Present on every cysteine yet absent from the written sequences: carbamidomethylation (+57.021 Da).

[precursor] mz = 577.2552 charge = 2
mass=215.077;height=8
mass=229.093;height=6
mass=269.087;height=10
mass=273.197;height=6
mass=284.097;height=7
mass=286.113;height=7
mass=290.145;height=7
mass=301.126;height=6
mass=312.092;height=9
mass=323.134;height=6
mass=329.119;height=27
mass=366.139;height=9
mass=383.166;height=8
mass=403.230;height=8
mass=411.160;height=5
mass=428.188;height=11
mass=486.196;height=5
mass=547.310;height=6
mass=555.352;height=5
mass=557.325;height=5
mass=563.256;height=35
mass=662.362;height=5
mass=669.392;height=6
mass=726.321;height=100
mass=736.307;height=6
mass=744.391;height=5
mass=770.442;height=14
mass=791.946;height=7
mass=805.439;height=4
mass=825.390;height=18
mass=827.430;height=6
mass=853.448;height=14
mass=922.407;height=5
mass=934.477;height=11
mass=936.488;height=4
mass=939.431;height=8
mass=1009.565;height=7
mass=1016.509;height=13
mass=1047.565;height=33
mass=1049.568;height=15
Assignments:
b2	215.077
int NN	229.093
y2	290.145
a3	301.126
b3-NH3	312.092
b3	329.119
y3	403.230
b4-NH3	411.160
b4	428.188
y4	563.256
y5	726.321
y6	825.390
y7-NH3	922.407
y7	939.431
Peptide call: [+43.0058]-GNNVYCLDR
Certainty: 99%
PTMs: carbamylation on the N-terminus
Error: -2.0 ppm
Source protein: Coatomer subunit alpha (COPA, P53621)
Location: 575-583
Protein's organism: Homo sapiens
Precursor neutral mass: 1152.496 Da
Residues the ladder does not order: G1-N2, D8-R9

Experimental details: This one is from Homo sapiens. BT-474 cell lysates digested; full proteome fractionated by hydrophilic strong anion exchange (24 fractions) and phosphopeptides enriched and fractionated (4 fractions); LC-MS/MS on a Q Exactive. Recorded for this sample: strain: BT-474; material: cultured breast cancer cells; extract: full proteome, hydrophilic strong anion exchange fractionation; fraction: 8. Proteins were subjected to digestion with trypsin. Ion dissociation was performed by HCD.